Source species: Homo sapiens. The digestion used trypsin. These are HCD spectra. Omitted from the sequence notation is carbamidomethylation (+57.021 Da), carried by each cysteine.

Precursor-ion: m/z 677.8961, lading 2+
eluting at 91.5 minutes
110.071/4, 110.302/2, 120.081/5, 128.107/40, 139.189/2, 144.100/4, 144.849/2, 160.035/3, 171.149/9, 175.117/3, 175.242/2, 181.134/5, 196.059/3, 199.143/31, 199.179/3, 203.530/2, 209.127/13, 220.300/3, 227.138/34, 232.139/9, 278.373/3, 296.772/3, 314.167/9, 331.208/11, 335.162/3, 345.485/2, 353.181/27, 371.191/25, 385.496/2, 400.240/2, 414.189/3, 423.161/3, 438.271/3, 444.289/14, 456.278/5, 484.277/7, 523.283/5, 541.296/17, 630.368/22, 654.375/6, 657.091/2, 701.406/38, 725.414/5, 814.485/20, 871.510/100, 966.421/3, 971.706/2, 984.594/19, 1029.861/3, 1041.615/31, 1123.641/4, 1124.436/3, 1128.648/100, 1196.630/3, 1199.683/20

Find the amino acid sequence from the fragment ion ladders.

The 2+ precursor at m/z 677.8961 corresponds to a neutral mass of 1353.778 Da.

Starting from water plus a proton (19.018), the y series reads from the C-terminus:
y1 175.117: +156.099 = R
y2 232.139: +57.022 = G
y3 331.208: +99.069 = V
y4 444.289: +113.081 = L/I
y5 630.368: +186.079 = W
y6 701.406: +71.038 = A
y7 814.485: +113.079 = L/I
y8 871.510: +57.025 = G
y9 984.594: +113.084 = L/I
y10 1041.615: +57.021 = G
y11 1128.648: +87.033 = S
y12 1199.683: +71.035 = A
Delta (MH+ - last y): 155.10 = L/I with the terminal +42.01

b series from the N-terminal end, starting value H+ (1.007):
b? 227.138: +226.131 = an unread stretch
b? 314.167: +87.029 = S
b? 371.191: +57.024 = G
b? 484.277: +113.086 = L/I
b? 541.296: +57.019 = G
b? 654.375: +113.079 = L/I
b? 725.414: +71.039 = A
b? 1123.641: +398.227 = an unread stretch
What remains between the final b ion and the whole peptide (MH+, less water)? 213.13 = a mass that would fit G + R

[+42.0106]-IASGLGLAWIVGR, calculated mass 1353.777 Da, is the peptide that was matched. The masses do not tell L from I, so that choice is not read from the ladders.

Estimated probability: 99%
Interpreted peaks: 128.107 -> a1, 175.117 -> y1, 199.143 -> a2, 209.127 -> b2-H2O, 227.138 -> b2, 232.139 -> y2, 314.167 -> b3, 331.208 -> y3, 353.181 -> b4-H2O, 371.191 -> b4, 444.289 -> y4, 456.278 -> a5, 484.277 -> b5, 523.283 -> b6-H2O, 541.296 -> b6, 630.368 -> y5, 654.375 -> b7, 701.406 -> y6, 725.414 -> b8, 814.485 -> y7, 871.510 -> y8, 984.594 -> y9, 1041.615 -> y10, 1123.641 -> b11, 1128.648 -> y11, 1199.683 -> y12